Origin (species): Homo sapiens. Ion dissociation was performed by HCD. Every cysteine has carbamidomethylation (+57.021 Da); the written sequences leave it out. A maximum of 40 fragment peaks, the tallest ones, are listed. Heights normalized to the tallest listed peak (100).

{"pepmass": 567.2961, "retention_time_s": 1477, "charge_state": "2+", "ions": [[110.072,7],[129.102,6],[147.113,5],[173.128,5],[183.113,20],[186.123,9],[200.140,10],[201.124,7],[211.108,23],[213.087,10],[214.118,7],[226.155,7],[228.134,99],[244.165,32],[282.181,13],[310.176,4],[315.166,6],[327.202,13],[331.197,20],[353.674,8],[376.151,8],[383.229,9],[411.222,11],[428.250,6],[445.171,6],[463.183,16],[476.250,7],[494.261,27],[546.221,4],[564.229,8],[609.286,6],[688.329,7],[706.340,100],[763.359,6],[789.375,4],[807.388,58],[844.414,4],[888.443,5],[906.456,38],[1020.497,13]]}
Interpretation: LNVTPDYSPK
Assignment confidence: 0.99
Mods: none | Formula: C51H80N12O17 | Theoretical neutral mass: 1132.5764 Da | Precursor neutral mass: 1132.578 Da | Order taken from the database: none
Labelled peaks: 706.340 (y6), 228.134 (b2), 807.388 (y7), 906.456 (y8), 244.165 (y2), 494.261 (y4), 211.108 (b2-17), 183.113 (int(VT-18)), 331.197 (y3), 463.183 (int(PDYS)), 327.202 (b3), 1020.497 (y9), 411.222 (b4-17), 213.087 (int(PD)), 200.140 (a2), 186.123 (int(NV-28)), 353.674 (y6^2+), 376.151 (int(PDY)), 201.124 (int(VT)), 214.118 (int(NV)), 226.155 (y2-18), 476.250 (y4-18), 688.329 (y6-18), 129.102 (y1-18), 315.166 (int(NVT)), 609.286 (y5), 428.250 (b4), 888.443 (y8-18), 147.113 (y1), 173.128 (int(VT-28)), 789.375 (y7-18), 310.176 (b3-17)